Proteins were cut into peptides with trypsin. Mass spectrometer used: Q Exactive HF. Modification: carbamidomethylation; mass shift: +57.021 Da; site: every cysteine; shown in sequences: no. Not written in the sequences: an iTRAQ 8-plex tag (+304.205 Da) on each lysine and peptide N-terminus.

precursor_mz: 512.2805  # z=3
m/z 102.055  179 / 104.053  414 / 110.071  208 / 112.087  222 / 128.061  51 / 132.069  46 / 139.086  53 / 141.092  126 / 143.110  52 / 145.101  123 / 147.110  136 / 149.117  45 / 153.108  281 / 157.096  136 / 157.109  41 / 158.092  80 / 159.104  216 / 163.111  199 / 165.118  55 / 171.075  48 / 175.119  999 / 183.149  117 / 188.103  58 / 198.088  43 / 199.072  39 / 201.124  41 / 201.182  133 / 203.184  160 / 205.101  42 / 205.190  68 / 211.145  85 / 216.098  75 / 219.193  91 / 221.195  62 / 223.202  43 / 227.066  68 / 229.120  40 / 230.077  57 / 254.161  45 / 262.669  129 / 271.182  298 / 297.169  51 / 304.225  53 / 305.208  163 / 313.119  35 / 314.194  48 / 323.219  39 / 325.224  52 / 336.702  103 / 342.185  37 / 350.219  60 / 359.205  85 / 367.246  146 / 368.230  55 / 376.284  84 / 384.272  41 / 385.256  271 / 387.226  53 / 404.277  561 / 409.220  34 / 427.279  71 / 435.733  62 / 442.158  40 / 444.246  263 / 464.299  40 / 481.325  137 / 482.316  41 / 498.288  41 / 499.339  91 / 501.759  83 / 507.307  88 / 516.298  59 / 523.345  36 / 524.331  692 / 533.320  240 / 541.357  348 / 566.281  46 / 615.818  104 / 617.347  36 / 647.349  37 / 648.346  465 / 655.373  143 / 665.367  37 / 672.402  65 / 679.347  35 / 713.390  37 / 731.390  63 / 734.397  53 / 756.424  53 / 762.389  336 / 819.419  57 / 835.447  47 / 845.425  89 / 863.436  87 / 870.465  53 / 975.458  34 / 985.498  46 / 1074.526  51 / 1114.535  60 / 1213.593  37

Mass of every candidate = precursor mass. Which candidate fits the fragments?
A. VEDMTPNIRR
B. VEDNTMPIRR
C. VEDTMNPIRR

B = VEDNTMPIRR.

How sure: 0.99
Matched peaks: imm E (102.055); imm M (104.053); imm R-NH3 (112.087); y1-H2O (157.109); y1-NH3 (158.092); y1 (175.119); internal PI-CO (183.149); internal NT-CO (188.103); internal NT-H2O (198.088); internal PI (211.145); internal NT (216.098); internal DN (230.077); y4-NH3^2 (262.669); y4^2 (271.182); y2-NH3 (314.194); y5^2 (336.702); internal MPI (342.185); internal PIR (367.246); a1 (376.284); y6^2 (387.226); b1 (404.277); y3-NH3 (427.279); y7-NH3^2 (435.733); y7^2 (444.246); internal MPIR (498.288); y8^2 (501.759); y4-H2O (523.345); y4-NH3 (524.331); b2 (533.320); y4 (541.357); y9^2 (566.281); b3 (648.346); y5-NH3 (655.373); y5 (672.402); a4 (734.397); y6-NH3 (756.424); b4 (762.389); a5 (835.447); b5-H2O (845.425); b5 (863.436); y7-NH3 (870.465); y8-NH3 (985.498); y9-NH3 (1114.535)